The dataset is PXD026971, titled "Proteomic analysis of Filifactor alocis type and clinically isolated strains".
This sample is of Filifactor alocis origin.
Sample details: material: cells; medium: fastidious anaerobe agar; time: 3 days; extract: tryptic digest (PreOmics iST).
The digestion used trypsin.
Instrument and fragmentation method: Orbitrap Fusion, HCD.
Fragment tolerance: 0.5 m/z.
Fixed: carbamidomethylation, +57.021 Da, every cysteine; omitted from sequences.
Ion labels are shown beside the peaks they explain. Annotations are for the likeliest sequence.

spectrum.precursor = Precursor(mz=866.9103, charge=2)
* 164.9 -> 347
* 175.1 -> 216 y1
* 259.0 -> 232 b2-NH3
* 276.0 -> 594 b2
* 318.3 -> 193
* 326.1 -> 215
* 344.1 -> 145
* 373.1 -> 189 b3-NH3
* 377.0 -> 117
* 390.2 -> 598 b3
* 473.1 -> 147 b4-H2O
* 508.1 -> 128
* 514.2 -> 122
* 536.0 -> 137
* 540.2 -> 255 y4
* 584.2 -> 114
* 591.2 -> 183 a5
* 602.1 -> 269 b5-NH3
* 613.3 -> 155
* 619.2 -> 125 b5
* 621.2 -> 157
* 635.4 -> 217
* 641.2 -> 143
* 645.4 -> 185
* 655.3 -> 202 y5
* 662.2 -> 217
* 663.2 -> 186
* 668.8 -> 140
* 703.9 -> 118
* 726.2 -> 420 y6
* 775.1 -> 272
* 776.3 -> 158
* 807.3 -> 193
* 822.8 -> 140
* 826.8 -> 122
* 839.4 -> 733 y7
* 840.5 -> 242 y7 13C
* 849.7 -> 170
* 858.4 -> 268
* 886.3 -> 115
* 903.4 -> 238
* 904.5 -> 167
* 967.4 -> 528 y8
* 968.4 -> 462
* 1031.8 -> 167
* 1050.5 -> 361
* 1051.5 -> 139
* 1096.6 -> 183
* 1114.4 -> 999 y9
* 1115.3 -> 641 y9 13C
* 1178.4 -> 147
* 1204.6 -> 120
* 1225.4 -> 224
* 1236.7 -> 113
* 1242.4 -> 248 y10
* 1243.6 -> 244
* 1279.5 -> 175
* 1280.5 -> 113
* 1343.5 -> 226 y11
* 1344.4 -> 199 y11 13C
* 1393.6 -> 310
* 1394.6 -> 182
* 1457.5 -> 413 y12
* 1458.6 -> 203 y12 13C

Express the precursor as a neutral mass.
First m/z − 1.00728, then × 2: 1731.806 Da.

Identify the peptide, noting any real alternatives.
FQNTQFQLADM[Oxidation]FAR
How sure: 0.99

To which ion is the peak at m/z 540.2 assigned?
Peak m/z 540.2 -> y4: the last 4 residues (MFAR), charge 1+.

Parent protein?
Acyl-CoA dehydrogenase, C-terminal domain protein (HMPREF0389_00744, D6GPX1), residues 278 to 291.